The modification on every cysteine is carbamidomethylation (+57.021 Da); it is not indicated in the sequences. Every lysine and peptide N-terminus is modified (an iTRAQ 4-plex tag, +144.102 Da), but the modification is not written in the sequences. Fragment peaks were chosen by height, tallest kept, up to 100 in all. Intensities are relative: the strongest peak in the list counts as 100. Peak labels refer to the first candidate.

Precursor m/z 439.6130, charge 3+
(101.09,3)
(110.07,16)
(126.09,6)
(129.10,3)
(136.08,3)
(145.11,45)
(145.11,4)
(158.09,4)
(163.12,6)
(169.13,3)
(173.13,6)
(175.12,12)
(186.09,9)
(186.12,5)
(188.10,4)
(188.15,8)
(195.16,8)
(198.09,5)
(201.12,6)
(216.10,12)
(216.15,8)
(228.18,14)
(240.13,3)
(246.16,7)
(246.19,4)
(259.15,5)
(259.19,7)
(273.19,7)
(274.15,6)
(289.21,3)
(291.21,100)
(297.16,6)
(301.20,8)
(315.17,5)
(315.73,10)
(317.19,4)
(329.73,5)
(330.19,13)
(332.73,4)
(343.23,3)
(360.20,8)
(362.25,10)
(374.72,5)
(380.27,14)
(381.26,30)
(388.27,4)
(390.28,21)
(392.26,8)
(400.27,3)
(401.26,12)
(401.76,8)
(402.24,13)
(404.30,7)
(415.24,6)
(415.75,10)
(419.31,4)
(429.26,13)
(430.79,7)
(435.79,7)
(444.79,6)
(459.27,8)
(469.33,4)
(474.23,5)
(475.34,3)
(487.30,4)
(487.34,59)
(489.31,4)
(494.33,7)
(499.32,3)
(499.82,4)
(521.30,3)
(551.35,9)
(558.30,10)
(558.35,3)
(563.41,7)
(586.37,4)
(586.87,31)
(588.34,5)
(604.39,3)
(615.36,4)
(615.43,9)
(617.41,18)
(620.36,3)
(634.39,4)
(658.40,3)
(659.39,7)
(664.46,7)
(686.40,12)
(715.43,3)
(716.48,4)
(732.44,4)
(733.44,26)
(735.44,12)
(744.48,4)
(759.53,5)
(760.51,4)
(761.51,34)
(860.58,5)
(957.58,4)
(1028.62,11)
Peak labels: 291.21 = y1 +K | 390.28 = y2 +V | 487.34 = y3 +P | 759.53 = y4 +K | 380.27 = y4++ | 444.79 = y5++ +E | 494.33 = y6++ +V | 551.35 = y7++ +N | 216.15 = b1 +A | 330.19 = b2 +N | 429.26 = b3 +V | 558.30 = b4 +E | 415.75 = b5++ +K | 469.33 = y3-H2O | 435.79 = y5-H2O++ | 188.15 = a1 | 401.26 = a3 | 615.36 = internal-NVEK | 145.11 = whole tag
Top hit: ANVEKPVK - near certain
Calculated monoisotopic mass: 1315.8189 Da
Error: -1.3 ppm
Explained intensity: 37%
Bond coverage: 7 of 7
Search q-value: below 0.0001
Residues whose order the peaks leave open: none

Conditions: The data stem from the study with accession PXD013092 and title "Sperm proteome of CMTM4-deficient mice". Organism: Mus musculus. Recorded for this sample: material: sperm; itraq mix: Cmtm4 knockout and wild type. The proteins had been digested by trypsin. The data come from Q Exactive.